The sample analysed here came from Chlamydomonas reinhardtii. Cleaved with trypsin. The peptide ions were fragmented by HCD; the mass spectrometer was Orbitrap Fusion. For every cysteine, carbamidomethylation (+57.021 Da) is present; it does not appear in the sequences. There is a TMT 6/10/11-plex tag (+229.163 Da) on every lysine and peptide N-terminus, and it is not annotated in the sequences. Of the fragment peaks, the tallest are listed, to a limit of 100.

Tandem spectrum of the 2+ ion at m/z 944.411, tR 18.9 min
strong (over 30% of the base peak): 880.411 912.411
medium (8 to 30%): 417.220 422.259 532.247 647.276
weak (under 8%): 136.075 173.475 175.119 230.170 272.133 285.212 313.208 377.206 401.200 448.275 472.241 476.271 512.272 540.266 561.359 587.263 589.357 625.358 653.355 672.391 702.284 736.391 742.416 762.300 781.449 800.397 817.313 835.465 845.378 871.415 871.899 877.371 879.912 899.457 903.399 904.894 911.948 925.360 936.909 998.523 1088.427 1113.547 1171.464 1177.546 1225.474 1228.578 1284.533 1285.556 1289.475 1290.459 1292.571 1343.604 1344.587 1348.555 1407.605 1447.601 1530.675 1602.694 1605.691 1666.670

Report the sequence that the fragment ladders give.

The uncharged mass of the precursor at m/z 944.411 (2+) is 1886.807 Da.

From the C-terminus, the y series, with water plus one proton (19.018) as its origin:
y1 175.119: +156.101 = R
y ion 417.220: +242.101 = a gap that may be N + Q (this step gives no order)
y ion 532.247: +115.027 = D
y ion 647.276: +115.029 = D
y ion 762.300: +115.024 = D
y ion 925.360: +163.060 = Y
y ion 1088.427: +163.067 = Y
y ion 1348.555: +260.128 = a gap that may be L/I + M(+15.99), or P + Y (this step gives no order)
Interval from the last y ion to the full peptide (MH+): 539.26 = a gap that may be M(+15.99) + Y, after taking off the terminal +229.16 (this step gives no order)

b series, N-terminal residue first, counted from a proton (1.007):
b1 377.206: +376.199 = M(+15.99) with the terminal +229.16
b2 540.266: +163.060 = Y
b3 653.355: +113.089 = L/I
b4 800.397: +147.042 = M(+15.99)

These singly charged ions give only part of the sequence: M[Oxidation]YLM[Oxidation]YYDDD[gap 242.101]R. L is written for L/I.

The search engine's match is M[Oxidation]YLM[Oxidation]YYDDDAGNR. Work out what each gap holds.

242.101: AGN, 242.102 by calculation
Whole peptide: calculated 1886.802 Da, measured 1886.807.

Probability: 99%
Annotated peaks:
* 136.075 = imm Y
* 175.119 = y1
* 230.170 = intact tag
* 272.133 = y2-NH3
* 377.206 = b1
* 417.220 = y4
* 476.271 = b2-CH4SO
* 512.272 = a2
* 532.247 = y5
* 540.266 = b2
* 589.357 = b3-CH4SO
* 625.358 = a3
* 647.276 = y6
* 653.355 = b3
* 736.391 = b4-CH4SO
* 762.300 = y7
* 800.397 = b4
* 899.457 = b5-CH4SO
* 912.411 = parent-CH4SO^2
* 925.360 = y8
* 1088.427 = y9
* 1171.464 = y10-CH4SO
* 1177.546 = b7-CH4SO
* 1292.571 = b8-CH4SO
* 1348.555 = y11
* 1407.605 = b9-CH4SO